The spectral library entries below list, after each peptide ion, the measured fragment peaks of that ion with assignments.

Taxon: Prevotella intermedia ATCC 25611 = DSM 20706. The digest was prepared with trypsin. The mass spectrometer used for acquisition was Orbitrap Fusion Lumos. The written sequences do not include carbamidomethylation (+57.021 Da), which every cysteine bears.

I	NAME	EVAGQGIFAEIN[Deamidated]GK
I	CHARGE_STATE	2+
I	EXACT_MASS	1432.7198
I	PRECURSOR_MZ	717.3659
Ion m/z,rel. int. [%],ion
98.8420,12,
101.0704,17,immonium Q
109.2028,13,
110.1178,14,
127.0393,13,
132.8596,17,
133.7242,16,
141.9688,17,
183.1126,24,
188.1464,19,
201.1230,100,a2
202.5874,19,
204.1340,27,y2
217.9976,21,
229.1179,41,b2
273.8412,19,
280.4919,21,
282.1445,25,b3-H2O
299.8131,22,
319.1608,81,y3
432.2444,42,y4
476.9083,22,
524.2449,39,b6-H2O
554.7438,24,
561.0070,26,
561.2874,21,y5
605.5068,22,
632.3234,45,y6
779.3912,87,y7
892.4740,24,y8
949.4942,64,y9
1069.5961,25,
1134.5767,31,y11
1247.0691,24,
Est. probability: 99%

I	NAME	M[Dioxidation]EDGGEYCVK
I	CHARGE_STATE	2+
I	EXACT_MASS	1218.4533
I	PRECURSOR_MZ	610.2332
Ion m/z,rel. int. [%],ion
86.0960,3,
110.0709,2,
120.0803,2,
122.0596,4,
129.1018,19,y1-H2O
130.0858,8,y1-NH3
136.0423,15,a1
136.0754,4,immonium Y
147.1124,17,y1
173.1283,2,
187.0717,2,int(GE)
202.0528,8,
204.1338,2,
220.0635,3,
230.0478,9,
230.1494,5,
244.0925,4,int(GGE)
246.1809,11,y2
247.0743,11,
248.0586,3,
250.1183,5,
258.1443,2,
265.0848,100,a2
293.0798,41,b2
295.1035,2,
324.1012,4,int(YC)
336.1221,5,
341.1092,3,
350.1335,2,int(GEY)
359.1191,3,int(EDGG)
359.1923,2,
390.0966,4,b3-H2O
406.2114,19,y3
407.1556,2,int(GGEY)
408.1067,15,b3
420.2261,2,
435.1316,2,
459.2561,2,
522.1816,3,
558.7991,3,
567.1859,3,
569.2740,24,y4
577.2886,2,
600.3187,2,
600.7734,2,
680.3076,2,y5-H2O
682.2120,5,
698.3160,9,y5
755.3373,18,y6
812.3591,45,y7
814.2545,2,b7
821.3778,3,
826.3844,4,
836.3760,2,
859.4456,4,
909.3727,5,y8-H2O
927.3854,72,y8
940.4756,2,
941.3949,2,
942.4230,2,
970.4821,3,
988.4890,9,
1038.4192,5,y9-H2O
1056.4302,4,y9
Est. probability: 90%

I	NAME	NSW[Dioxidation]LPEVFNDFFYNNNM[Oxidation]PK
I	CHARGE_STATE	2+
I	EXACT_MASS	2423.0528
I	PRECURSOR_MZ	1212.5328
Ion m/z,rel. int. [%],ion
157.0605,10,
173.0706,33,
174.0870,31,a2
184.0713,25,b2-H2O
191.0812,45,
199.1077,14,int(PE-CO)
202.0820,100,b2
227.1025,59,int(PE)
244.1655,32,y2
269.1285,13,
286.1548,12,
288.0980,21,int(SW[Dioxidation]-H2O)
304.1656,13,int(W[Dioxidation]L-CO)
306.1084,9,int(SW[Dioxidation])
315.1340,45,
326.1713,53,int(PEV)
332.1608,68,int(W[Dioxidation]L)
340.1400,17,
340.1870,25,int(LPE)
343.1617,9,
358.1510,23,
367.1046,10,
377.1462,11,int(FND)
384.1304,16,
385.1145,18,
391.2018,11,y3
402.1411,52,b3-H2O
403.1228,9,b3-NH3
419.1938,11,int(SW[Dioxidation]L)
420.1518,48,b3
439.2548,13,int(LPEV)
441.2463,10,y4-CH4SO
445.2453,11,
473.2408,15,int(PEVF)
505.2441,15,y4
515.2263,14,b4-H2O
533.2356,23,b4
555.2884,9,y5-CH4SO
619.2869,15,y5
669.3320,28,y6-CH4SO
685.2857,11,
702.3101,19,int(PEVFND)
733.3306,34,y6
832.3935,28,y7-CH4SO
896.3952,44,y7
946.4214,9,y15++
979.4631,23,y8-CH4SO
1043.4634,29,y8
1126.5337,29,y9-CH4SO
1190.5311,29,y9
1241.5547,15,y10-CH4SO
1305.5557,20,y10
1355.6017,25,y11-CH4SO
1419.6053,24,y11
1420.6060,24,y11 iso1
1485.6462,12,
1502.6705,39,y12-CH4SO
1566.6722,38,y12
1601.7399,12,y13-CH4SO
1665.7399,12,y13
1810.8156,15,
1827.8351,66,y15-CH4SO
1874.8136,14,y15-NH3
1891.8297,33,y15
Est. probability: 90%

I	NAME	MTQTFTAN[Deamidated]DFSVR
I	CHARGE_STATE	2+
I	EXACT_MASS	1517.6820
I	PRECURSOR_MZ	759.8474
Ion m/z,rel. int. [%],ion
101.0705,26,immonium Q
104.0524,19,immonium M
110.0708,12,
119.0809,4,
120.0803,10,immonium F
148.9150,6,
148.9318,8,
148.9395,4,
160.0785,15,
175.1184,23,y1
184.1074,5,
185.0917,5,
195.0869,5,
205.0999,15,a2
212.1025,17,int(TQ-H2O)
213.0866,7,
215.0844,15,b2-H2O
221.1280,7,int(TF-CO)
230.1130,29,int(TQ)
233.0950,11,b2
249.1231,6,int(TF)
251.1497,5,
294.1557,18,
313.1504,8,int(TQT-H2O)
331.1609,8,int(TQT)
343.1429,22,b3-H2O
359.1707,5,
361.1537,10,b3
361.2185,7,y3
443.1924,12,
444.1909,21,b4-H2O
460.2189,6,
461.2025,5,
462.2018,13,b4
508.2871,61,y4
611.8312,5,
623.3141,67,y5
625.7939,5,
626.2942,6,
634.7990,13,y11-H2O++
635.2995,15,y11-H2O++ iso1
683.3428,24,
711.8526,6,
715.3750,4,
720.3275,5,y6-H2O
721.3182,5,y6-NH3
738.3407,73,y6
809.3780,63,y7
841.3902,5,
885.4803,14,
892.4179,5,y8-H2O
910.4247,100,y8
1000.5103,12,
1039.4818,6,y9-H2O
1057.4935,72,y9
1068.5197,5,
1114.5358,5,
1115.5342,31,
1140.5315,8,y10-H2O
1158.5413,60,y10
1228.6188,28,
1268.5823,5,y11-H2O
1269.5763,11,y11-NH3
1286.5974,10,y11
Est. probability: 99%